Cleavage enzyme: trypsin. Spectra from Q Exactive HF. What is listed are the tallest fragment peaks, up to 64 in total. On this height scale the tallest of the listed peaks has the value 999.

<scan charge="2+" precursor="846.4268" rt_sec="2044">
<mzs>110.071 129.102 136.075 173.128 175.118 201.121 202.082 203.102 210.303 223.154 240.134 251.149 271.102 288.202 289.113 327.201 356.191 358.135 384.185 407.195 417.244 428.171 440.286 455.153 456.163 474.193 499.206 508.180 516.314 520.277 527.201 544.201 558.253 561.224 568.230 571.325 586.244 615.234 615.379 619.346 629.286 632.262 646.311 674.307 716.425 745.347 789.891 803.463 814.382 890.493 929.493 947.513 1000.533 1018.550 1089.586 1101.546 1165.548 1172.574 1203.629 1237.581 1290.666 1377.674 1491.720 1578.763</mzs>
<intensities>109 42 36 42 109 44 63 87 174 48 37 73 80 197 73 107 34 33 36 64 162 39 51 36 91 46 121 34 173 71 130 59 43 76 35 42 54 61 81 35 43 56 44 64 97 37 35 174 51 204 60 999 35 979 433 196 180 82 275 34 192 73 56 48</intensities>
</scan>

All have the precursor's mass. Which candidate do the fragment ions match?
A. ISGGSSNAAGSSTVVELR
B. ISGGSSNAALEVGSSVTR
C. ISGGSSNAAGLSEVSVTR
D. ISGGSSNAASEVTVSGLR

Select A (ISGGSSNAAGSSTVVELR). The b and y ion matches total 20 for A, 13 for B, 14 for C and 14 for D.

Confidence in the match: strong
Marked peaks: y9 (947.513) | y10 (1018.550) | y11 (1089.586) | y12 (1203.629) | y8 (890.493) | y2 (288.202) | y13 (1290.666) | y7 (803.463) | y4 (516.314) | y3 (417.244) | y1 (175.118) | y6 (716.425) | y5 (615.379) | SSN-H2O internal (271.102) | y14 (1377.674) | SSN internal (289.113) | b8 (674.307) | SN internal (202.082) | y9-H2O (929.493) | y16 (1491.720) | b7-NH3 (586.244) | y17 (1578.763) | a8 (646.311) | b2 (201.121) | a2 (173.128) | b3-H2O (240.134) | b9 (745.347) | b5-H2O (384.185) | y17²⁺ (789.891) | y10-H2O (1000.533)